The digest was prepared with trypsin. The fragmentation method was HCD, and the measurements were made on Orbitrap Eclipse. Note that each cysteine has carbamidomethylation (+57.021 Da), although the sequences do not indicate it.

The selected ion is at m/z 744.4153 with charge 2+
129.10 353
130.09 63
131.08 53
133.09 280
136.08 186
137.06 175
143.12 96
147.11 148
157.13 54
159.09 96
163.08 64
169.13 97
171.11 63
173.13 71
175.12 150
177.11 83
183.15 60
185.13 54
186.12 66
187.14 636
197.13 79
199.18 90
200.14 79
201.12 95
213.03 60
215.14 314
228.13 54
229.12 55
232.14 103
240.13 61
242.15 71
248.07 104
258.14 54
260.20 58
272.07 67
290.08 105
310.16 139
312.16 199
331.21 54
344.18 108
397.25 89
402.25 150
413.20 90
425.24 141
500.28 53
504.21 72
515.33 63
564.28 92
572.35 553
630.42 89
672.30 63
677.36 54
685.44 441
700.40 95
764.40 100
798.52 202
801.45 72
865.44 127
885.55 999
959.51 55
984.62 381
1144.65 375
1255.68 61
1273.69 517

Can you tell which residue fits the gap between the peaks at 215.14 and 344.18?
The interval measures 129.04 and matches glutamate (E), residue mass 129.04.

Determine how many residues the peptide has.
14 residues in total.

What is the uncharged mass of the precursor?
Mass (neutral) 1486.816 Da, computed as (m/z − 1.00728) × 2.

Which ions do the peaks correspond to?
int(IG-CO) 143.12, int(LA-CO) 157.13, int(IG) 171.11, int(SL-CO) 173.13, y1 175.12, int(LA) 185.13, a2 187.14, b2-H2O 197.13, int(SL) 201.12, b2 215.14, int(AVG) 228.13, y2 232.14, int(GLA) 242.15, int(EC-H2O) 272.07, int(EC) 290.08, y3 331.21, b3 344.18, y4 402.25, b4 504.21, y5 515.33, y6 572.35, b6-H2O 672.30, y7 685.44, y8 798.52, y9 885.55, y10 984.62, y11 1144.65, y12-H2O 1255.68, y12 1273.69

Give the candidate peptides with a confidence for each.
TIECVSLIGLAVGR, high

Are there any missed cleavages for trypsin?
The peptide contains none.

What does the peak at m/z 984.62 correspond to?
The ion y10 accounts for m/z 984.62: the last 10 residues (VSLIGLAVGR), charge 1+.

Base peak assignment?
That peak, m/z 885.55, is y9: the last 9 residues (SLIGLAVGR), charge 1+.

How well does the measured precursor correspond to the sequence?
The mass error is -1.1 ppm, as the calculated m/z is 744.4162.